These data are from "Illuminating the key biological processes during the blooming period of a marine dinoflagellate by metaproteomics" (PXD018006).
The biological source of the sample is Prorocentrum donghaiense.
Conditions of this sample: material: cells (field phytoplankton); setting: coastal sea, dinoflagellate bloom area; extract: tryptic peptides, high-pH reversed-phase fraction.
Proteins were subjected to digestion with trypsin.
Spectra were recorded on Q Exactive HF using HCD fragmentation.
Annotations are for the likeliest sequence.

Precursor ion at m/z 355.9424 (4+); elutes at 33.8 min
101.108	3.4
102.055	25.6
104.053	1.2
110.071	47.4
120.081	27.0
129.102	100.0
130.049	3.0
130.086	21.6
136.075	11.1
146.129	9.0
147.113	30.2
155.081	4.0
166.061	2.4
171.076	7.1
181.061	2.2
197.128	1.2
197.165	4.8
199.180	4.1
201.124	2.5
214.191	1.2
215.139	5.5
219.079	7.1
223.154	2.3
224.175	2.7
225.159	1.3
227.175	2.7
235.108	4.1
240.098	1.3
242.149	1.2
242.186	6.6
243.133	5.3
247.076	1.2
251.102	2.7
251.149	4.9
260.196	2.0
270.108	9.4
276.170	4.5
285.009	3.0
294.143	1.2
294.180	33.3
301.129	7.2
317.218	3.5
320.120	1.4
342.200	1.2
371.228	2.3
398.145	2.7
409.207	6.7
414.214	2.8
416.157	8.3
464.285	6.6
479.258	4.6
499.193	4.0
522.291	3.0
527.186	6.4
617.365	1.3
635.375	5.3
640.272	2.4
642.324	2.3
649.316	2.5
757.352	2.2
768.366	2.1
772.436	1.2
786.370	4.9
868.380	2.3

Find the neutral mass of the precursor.
1419.740 Da, calculated as (m/z − 1.00728) × 4.

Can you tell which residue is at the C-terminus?
Lysine (K)

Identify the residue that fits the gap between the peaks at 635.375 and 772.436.
The spacing of 137.061 matches histidine (H), whose residue mass is 137.059.

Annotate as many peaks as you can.
a1 101.108
imm(E) 102.055
imm(H) 110.071
imm(F) 120.081
y1-H2O 129.102
y1-NH3 130.086
imm(Y) 136.075
y1 147.113
LL-CO internal 199.180
a2 214.191
IE-CO internal 215.139
HL-CO internal 223.154
b2-H2O 224.175
b2-NH3 225.159
LL internal 227.175
b2 242.186
IE internal 243.133
HL internal 251.149
y2-H2O 276.170
y2 294.180
YH internal 301.129
LLD internal 342.200
b3 371.228
y3 409.207
YHL internal 414.214
DYH internal 416.157
HLLD internal 479.258
y4 522.291
y5-H2O 617.365
y5 635.375
b5 649.316
b6-H2O 768.366
y6 772.436
b6 786.370

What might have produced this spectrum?
* KIEDYHLLDFK 99%

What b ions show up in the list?
b2, b3, b5 and b6.

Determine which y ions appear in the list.
y1, y2, y3, y4, y5 and y6.